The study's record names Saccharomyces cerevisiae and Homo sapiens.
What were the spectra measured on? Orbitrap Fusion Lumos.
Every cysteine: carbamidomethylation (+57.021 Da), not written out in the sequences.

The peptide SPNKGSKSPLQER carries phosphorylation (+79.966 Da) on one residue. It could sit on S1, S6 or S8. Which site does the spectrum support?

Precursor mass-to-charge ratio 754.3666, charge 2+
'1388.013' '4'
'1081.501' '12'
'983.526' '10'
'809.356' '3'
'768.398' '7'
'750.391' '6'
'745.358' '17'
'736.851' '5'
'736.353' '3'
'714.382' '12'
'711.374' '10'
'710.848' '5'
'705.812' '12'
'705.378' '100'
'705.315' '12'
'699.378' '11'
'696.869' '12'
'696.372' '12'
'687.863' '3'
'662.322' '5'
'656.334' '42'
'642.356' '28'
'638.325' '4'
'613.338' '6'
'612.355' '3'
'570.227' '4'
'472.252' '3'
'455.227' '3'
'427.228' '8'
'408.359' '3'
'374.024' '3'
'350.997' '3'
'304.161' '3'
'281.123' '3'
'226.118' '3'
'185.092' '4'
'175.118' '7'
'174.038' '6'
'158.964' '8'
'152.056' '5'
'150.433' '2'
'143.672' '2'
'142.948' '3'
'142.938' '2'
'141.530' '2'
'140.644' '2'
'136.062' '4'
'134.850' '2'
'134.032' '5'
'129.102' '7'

Modified at S8: SPNKGSKS(+79.97)PLQER. Checked against b7 at 699.378 and y6 at 809.356: S8 fits, no fit for S6. b4 at 427.228, b7 at 699.378 and y9 at 1081.501 can be explained by S8 but not by S1.

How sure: 99%
Marked peaks:
175.118,y1
304.161,y2
642.356,y5
809.356,y6
1081.501,y9
662.322,y11²⁺
710.848,y12²⁺
185.092,b2
427.228,b4
699.378,b7
711.374,y6-H3PO4
983.526,y9-H3PO4
613.338,y11-H3PO4²⁺
281.123,b3-H2O
768.398,b8-H3PO4
705.378,precursor-H3PO4²⁺
745.358,precursor-H2O²⁺